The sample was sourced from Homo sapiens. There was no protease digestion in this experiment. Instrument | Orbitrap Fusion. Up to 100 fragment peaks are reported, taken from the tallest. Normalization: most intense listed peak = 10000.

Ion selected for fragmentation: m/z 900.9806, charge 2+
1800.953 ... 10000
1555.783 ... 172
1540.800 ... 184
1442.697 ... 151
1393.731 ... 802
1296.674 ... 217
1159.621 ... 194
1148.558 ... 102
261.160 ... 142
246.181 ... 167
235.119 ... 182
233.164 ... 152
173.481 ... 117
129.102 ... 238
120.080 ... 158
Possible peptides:
#1 FLFPHSVLVDDDGIKV | 0.90
PTMs: none | Molecular formula: C85H129N19O24 | Calculated mass: 1799.9458 Da | Error: +0.5 ppm | Share of listed intensity explained: 95% | Bond coverage: 6 of 15 | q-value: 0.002 | Source protein: Transmembrane protein 106C (TMEM106C, Q9BVX2) | Organism: Homo sapiens | Measured neutral mass: 1799.947 Da | Stretches of unproven order: F1-L2, S6-G13, K15-V16
Fragment ions: immonium F at 120.080, a2 at 233.164, y2 at 246.181, b2 at 261.160, y11 at 1159.621, y12 at 1296.674, y13 at 1393.731, b13 at 1442.697, y14 at 1540.800, b14 at 1555.783, precursor at 1800.953